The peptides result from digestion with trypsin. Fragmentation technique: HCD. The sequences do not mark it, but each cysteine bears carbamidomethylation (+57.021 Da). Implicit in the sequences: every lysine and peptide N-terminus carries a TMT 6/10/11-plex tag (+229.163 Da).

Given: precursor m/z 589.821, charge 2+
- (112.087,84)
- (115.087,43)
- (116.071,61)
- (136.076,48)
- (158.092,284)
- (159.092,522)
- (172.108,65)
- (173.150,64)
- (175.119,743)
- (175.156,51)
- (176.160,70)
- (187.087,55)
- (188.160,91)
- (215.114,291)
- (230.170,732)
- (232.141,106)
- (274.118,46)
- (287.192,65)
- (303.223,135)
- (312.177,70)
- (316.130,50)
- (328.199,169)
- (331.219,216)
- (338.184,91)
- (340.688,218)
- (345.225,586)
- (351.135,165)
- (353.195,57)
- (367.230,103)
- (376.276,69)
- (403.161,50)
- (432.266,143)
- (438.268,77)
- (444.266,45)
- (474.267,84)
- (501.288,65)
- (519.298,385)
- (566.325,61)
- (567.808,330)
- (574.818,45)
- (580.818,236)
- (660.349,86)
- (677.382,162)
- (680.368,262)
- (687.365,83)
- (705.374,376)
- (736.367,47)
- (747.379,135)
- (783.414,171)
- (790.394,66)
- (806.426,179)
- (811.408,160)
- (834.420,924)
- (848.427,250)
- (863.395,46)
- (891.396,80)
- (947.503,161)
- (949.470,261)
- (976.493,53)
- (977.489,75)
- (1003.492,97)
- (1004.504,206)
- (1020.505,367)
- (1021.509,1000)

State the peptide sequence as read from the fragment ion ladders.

Precursor m/z = 589.821, charge = 2+, neutral mass = 1177.627 Da.

y ladder, read from the C-terminal end, beginning with water plus a proton (19.018):
y1 175.119: +156.101 = R
y2 232.141: +57.022 = G
y3 345.225: +113.084 = L/I
y4 474.267: +129.042 = E
y5 660.349: +186.082 = W
y6 747.379: +87.030 = S
y7 848.427: +101.048 = T
Last y ion to MH+: 330.21 = T with the terminal +229.16

Beginning at a proton (1.007), read the b ions from the N-terminus:
b1 331.219: +330.212 = T with the terminal +229.16
b2 432.266: +101.047 = T
b3 519.298: +87.032 = S
b4 705.374: +186.076 = W
b5 834.420: +129.046 = E
b6 947.503: +113.083 = L/I
From: last b ion; to: whole peptide (MH+ - H2O); difference: 213.12 = a mass that would fit G + R, or N + V

The peptide in the match is TTSWELGR, at 1177.629 Da by calculation. These steps cannot tell L from I.

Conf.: near certain
Explained peaks:
mz,ion
112.087,immonium R-NH3
158.092,y_1-NH3
159.092,immonium W
175.119,y_1
215.114,y_2-NH3
230.170,cleaved tag
232.141,y_2
274.118,int. SW
303.223,a_1
316.130,int. WE
328.199,y_3-NH3
331.219,b_1
345.225,y_3
403.161,int. SWE
432.266,b_2
474.267,y_4
501.288,b_3-H2O
519.298,b_3
580.818,prec-H2O++
660.349,y_5
677.382,a_4
687.365,b_4-H2O
705.374,b_4
747.379,y_6
806.426,a_5
834.420,b_5
848.427,y_7
947.503,b_6